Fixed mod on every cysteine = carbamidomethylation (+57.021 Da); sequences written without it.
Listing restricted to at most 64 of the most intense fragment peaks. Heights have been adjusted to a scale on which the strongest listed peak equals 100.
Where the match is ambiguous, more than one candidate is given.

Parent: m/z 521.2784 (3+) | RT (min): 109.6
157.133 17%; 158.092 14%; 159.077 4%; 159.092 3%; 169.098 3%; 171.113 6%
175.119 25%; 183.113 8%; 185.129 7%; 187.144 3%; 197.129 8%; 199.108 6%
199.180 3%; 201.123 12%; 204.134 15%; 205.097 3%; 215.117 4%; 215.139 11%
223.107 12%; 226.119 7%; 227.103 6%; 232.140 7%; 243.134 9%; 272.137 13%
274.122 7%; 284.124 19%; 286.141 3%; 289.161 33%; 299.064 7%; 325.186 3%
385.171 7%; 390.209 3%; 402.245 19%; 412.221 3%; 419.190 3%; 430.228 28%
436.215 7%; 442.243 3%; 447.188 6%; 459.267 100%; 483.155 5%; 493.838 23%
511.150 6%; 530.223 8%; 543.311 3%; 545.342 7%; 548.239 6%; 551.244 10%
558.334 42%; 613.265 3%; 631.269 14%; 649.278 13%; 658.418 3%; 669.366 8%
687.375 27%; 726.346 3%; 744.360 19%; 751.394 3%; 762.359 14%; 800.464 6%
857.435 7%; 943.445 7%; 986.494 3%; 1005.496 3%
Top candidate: TPADYTLLEVGLGGR (99%)
Chemical formula: C69H112N18O23
Theoretical neutral mass: 1560.8148 Da
Bonds covered: 12 of 14
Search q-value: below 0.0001
Protein: Dihydrofolate synthase/folylpolyglutamate synthase (folC, Q5LLV3)
Location: 132-146
Taxon: Ruegeria pomeroyi
Order taken from the database: T1-P2, A3-D4
Peak assignments:
  175.119 y1
  232.140 y2
  289.161 y3
  402.245 y4
  459.267 y5
  558.334 y6
  687.375 y7
  800.464 y8
  199.108 b2
  385.171 b4
  548.239 b5
  649.278 b6
  762.359 b7
  158.092 y1-NH3
  272.137 y3-NH3
  442.243 y5-NH3
  669.366 y7-H2O
  530.223 b5-H2O
  631.269 b6-H2O
  744.360 b7-H2O
  857.435 b8-H2O
  171.113 a2
  169.098 int PA
  187.144 int TL-CO
  197.129 int TL-H2O
  215.139 int TL
  243.134 int LE
  284.124 int PAD
  286.141 int EVG
  447.188 int PADY

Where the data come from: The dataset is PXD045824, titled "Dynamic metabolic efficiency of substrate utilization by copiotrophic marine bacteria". Species listed for the study: Alteromonas macleodii and Ruegeria pomeroyi DSS-3. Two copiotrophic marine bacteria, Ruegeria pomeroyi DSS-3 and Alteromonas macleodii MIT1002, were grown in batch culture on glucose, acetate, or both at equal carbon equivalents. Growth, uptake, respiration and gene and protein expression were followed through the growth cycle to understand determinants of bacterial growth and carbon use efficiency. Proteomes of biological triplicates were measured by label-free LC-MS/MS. Conditions of this sample: strain: DSS-3; material: cells; medium: acetate. The proteins underwent trypsin digestion. For these measurements the instrument was Orbitrap Fusion.